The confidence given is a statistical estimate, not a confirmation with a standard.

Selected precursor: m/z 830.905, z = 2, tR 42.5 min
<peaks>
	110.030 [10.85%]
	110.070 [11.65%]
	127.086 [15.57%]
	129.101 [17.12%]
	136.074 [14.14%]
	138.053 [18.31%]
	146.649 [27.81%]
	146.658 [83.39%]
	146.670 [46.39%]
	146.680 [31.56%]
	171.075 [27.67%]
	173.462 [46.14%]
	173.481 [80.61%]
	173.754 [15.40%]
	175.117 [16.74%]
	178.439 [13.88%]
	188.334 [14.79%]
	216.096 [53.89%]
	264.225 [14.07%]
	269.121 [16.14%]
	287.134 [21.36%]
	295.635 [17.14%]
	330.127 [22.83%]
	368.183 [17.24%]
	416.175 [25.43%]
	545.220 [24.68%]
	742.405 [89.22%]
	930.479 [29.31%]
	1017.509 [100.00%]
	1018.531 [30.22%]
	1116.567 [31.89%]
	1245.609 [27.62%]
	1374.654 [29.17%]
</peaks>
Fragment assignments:
- y7, 742.405
- y9 +ST, 930.479
- y10 +S, 1017.509
- y11 +V, 1116.567
- y12 +E, 1245.609
- y13 +E, 1374.654
- b2 +NT, 216.096
- b3 +A, 287.134
- b4 +E, 416.175
- b5 +E, 545.220
- y1-H2O, 129.101
- b3-H2O, 269.121
- int. AEE, 330.127
ID: NTAEEVSSTPGAQLEK
How sure: probable
Alternatives: none close
Elemental formula: C68H113N19O29 | Theoretical neutral mass: 1659.7952 Da | Cleavages seen: 7 of 15 | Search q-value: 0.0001 | Residues whose order the peaks leave open: N1-T2, S8-T9, P10-K16

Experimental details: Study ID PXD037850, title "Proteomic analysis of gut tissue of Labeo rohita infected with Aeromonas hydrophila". Sample from Labeo rohita. Recorded for this sample: material: intestine tissue; treatment: vehicle (PBS injection); time: 48 hours post infection. Digestion of the proteins employed trypsin. Measured on Orbitrap Fusion (HCD).